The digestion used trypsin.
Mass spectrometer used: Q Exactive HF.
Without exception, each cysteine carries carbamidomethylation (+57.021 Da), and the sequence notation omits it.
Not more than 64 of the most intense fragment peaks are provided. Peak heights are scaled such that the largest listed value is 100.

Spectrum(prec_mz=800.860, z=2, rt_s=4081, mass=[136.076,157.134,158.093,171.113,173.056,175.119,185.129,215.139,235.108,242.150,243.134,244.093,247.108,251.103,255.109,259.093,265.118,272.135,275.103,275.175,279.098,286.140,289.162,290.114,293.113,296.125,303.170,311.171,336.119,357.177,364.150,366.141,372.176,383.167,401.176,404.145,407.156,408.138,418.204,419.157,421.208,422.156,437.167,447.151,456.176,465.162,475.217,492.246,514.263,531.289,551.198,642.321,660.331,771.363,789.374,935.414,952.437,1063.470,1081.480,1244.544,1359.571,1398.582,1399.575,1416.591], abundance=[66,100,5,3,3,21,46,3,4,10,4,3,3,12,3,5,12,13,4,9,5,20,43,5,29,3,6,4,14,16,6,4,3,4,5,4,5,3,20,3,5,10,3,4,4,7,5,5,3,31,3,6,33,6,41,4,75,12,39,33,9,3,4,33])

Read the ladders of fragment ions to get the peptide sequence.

The precursor ion at m/z 800.860 carries charge 2+, so its neutral mass is 1599.705 Da.

y series (read from the C-terminus; start 19.018, water plus a proton):
y1 175.119: +156.101 = R
y2 289.162: +114.043 = N
y3 418.204: +129.042 = E
y4 531.289: +113.085 = L/I
y5 660.331: +129.042 = E
y6 789.374: +129.043 = E
y7 952.437: +163.063 = Y
y8 1081.480: +129.043 = E
y9 1244.544: +163.064 = Y
y10 1359.571: +115.027 = D
y11 1416.591: +57.020 = G
From the last y ion up to MH+: 184.12 = tentatively A + L/I, order unknown

The b ladder begins at 1.007 (a proton) and is read from the N-terminus:
b2 185.129: +184.122 = tentatively A + L/I, order unknown
b3 242.150: +57.021 = G
b4 357.177: +115.027 = D

Result: [184.122]GDYEYEELENR, incomplete where a mass is shown. Each L may be isoleucine.

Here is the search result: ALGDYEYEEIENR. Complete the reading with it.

184.122 = AL (calculated 184.121)
Calculated mass 1599.705 Da; observed 1599.705 Da.

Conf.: very strong
Fragment annotation: 136.076 -> immonium Y, 157.134 -> a2, 158.093 -> y1-NH3, 171.113 -> int. LG, 173.056 -> int. GD, 175.119 -> y1, 185.129 -> b2, 215.139 -> int. EI-CO, 242.150 -> b3, 243.134 -> int. EI, 244.093 -> int. EN, 251.103 -> int. DY-CO, 259.093 -> int. EE, 265.118 -> int. YE-CO, 272.135 -> y2-NH3, 275.103 -> int. YE-H2O, 279.098 -> int. DY, 286.140 -> int. LGD, 289.162 -> y2, 293.113 -> int. YE, 336.119 -> int. GDY, 357.177 -> b4, 372.176 -> int. EEI, 401.176 -> y3-NH3, 404.145 -> int. EYE-H2O, 408.138 -> int. DYE, 418.204 -> y3, 422.156 -> int. EYE, 456.176 -> int. YEY, 465.162 -> int. GDYE, 514.263 -> y4-NH3, 531.289 -> y4, 551.198 -> int. EYEE, 642.321 -> y5-H2O, 660.331 -> y5, 771.363 -> y6-H2O, 789.374 -> y6, 935.414 -> y7-NH3, 952.437 -> y7, 1063.470 -> y8-H2O, 1081.480 -> y8, 1244.544 -> y9, 1359.571 -> y10, 1398.582 -> y11-H2O, 1399.575 -> y11-NH3, 1416.591 -> y11